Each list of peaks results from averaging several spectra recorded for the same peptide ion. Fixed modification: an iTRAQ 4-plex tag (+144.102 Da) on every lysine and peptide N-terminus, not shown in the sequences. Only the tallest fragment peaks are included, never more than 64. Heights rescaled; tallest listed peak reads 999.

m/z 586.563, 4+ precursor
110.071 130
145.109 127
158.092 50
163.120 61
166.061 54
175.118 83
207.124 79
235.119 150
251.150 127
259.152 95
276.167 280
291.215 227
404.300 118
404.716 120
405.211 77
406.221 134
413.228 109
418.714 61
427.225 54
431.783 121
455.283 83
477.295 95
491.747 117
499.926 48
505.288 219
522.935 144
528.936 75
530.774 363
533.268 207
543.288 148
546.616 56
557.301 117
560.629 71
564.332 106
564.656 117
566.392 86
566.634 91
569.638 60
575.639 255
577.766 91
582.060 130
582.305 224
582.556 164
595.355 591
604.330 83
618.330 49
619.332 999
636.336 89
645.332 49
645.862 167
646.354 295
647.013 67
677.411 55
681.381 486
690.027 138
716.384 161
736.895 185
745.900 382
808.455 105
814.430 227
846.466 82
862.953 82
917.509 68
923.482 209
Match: NFVNPHEGDKASILQETR (prob. 99%)
Modifications: only the fixed ones | Calculated mass: 2342.2222 Da | Matched intensity: 71%
Labelled peaks: {"y1": 175.118, "y2": 276.167, "y3": 405.211, "y4": 533.268, "y5": 646.354, "y7": 846.466, "y8": 917.509, "y9^2": 595.355, "y11^2": 681.381, "y12^2": 745.900, "y13^2": 814.430, "y13^3": 543.288, "y14^2": 862.953, "y14^3": 575.639, "b1": 259.152, "b2": 406.221, "b3": 505.288, "b4": 619.332, "b5": 716.384, "b6^2": 427.225, "b7^2": 491.747, "b9^2": 577.766, "b11^3": 499.926, "b12^3": 528.936, "b13^3": 566.634, "b14^3": 604.330, "b15^3": 647.013, "b16^3": 690.027, "y1-NH3": 158.092, "y12-H2O^2": 736.895, "b6-NH3^2": 418.714, "a3": 477.295, "p-H2O^4": 582.060, "p-NH3^4": 582.305, "int PH-CO": 207.124, "int PH": 235.119, "imm. H": 110.071, "whole tag": 145.109, "p-NH3^4 M+1": 582.556}

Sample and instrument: Source species: Plasmodium falciparum. Precursors were fragmented using HCD.